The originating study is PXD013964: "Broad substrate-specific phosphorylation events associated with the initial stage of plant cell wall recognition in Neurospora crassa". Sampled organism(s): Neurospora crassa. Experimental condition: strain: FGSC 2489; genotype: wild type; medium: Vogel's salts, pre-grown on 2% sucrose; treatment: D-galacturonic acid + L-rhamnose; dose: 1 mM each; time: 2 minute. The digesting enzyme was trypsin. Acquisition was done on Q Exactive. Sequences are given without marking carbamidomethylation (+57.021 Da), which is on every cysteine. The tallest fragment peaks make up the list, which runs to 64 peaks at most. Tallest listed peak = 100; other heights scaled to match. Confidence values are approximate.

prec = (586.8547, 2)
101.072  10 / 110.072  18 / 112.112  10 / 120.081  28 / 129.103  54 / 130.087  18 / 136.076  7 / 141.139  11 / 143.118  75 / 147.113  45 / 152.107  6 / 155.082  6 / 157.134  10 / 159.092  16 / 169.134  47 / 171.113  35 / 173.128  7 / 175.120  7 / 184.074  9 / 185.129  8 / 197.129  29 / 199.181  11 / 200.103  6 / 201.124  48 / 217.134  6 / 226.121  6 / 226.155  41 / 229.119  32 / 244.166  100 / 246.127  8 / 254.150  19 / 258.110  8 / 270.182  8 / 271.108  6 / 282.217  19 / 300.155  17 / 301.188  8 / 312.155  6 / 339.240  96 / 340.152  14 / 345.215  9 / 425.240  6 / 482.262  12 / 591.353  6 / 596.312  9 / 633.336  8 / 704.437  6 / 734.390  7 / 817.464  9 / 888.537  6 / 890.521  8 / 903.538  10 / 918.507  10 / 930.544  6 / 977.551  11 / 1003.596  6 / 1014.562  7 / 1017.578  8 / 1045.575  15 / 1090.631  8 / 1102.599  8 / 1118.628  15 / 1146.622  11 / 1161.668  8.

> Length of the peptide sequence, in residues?
11 residues in total.

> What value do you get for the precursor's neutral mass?
Neutral mass: 1171.695 Da; formula: (m/z − 1.00728) × 2.

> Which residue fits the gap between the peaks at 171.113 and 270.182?
A difference of 99.069 is observed; it matches valine (V), residue mass 99.068.

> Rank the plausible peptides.
1. GLVAQLFSLPK (0.99)

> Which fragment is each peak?
147.11: y1, 244.17: y2, 591.35: y5, 704.44: y6, 903.54: y8, 171.11: b2, 270.18: b3, 129.10: y1-H2O, 130.09: y1-NH3, 226.16: y2-H2O, 339.24: y3-H2O, 143.12: a2, 101.07: imm Q, 120.08: imm F

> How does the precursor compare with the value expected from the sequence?
That is an error of -1.4 ppm, since the calculated m/z is 586.8555.

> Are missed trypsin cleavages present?
It has none.

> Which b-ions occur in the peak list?
b2 and b3.

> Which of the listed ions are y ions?
y1, y2, y5, y6 and y8.